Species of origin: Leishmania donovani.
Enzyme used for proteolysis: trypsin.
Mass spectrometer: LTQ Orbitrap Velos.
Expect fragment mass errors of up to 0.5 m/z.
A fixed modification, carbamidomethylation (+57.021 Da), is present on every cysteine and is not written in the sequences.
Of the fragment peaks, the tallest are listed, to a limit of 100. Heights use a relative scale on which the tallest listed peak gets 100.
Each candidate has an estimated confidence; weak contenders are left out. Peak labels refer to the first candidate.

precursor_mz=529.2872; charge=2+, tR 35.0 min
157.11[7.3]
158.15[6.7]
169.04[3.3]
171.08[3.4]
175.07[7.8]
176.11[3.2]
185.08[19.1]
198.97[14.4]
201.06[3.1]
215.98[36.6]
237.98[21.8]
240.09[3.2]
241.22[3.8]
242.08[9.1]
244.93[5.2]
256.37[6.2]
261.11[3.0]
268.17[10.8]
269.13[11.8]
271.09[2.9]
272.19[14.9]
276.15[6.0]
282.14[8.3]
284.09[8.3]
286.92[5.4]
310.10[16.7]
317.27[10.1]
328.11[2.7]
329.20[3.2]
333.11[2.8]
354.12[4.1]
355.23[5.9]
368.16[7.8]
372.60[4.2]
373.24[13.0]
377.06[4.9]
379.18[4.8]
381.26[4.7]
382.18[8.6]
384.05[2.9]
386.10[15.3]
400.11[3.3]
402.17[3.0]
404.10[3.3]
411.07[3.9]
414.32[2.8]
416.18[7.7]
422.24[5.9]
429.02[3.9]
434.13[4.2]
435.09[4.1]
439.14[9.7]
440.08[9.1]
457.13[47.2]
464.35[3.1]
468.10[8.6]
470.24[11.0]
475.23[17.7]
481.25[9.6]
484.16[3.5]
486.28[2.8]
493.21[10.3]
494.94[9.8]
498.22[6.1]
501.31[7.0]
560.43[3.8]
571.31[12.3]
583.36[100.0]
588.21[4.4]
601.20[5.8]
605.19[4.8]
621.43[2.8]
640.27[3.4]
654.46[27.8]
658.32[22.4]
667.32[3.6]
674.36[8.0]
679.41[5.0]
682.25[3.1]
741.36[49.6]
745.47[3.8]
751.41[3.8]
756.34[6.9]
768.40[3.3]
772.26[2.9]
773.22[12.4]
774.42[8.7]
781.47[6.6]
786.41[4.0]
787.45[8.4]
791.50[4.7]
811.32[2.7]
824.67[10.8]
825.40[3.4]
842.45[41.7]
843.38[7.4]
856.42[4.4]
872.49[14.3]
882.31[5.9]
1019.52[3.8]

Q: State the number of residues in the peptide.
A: Its length is 10 residues.

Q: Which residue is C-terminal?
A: Arginine, symbol R.

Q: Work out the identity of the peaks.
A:
175.07 y1 +R
272.19 y2 +P
373.24 y3 +T
486.28 y4 +I
583.36 y5 +P
654.46 y6 +A
741.36 y7 +S
842.45 y8 +T
215.98 b2 +SQ
317.27 b3 +T
404.10 b4 +S
475.23 b5 +A
786.41 b8 +PIT
157.11 y1-18
355.23 y3-18
386.10 b4-18
457.13 b5-18
667.32 b7-18
768.40 b8-18
843.38 y8 13C

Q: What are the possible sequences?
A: SQTSAPITPR
Confidence: 99%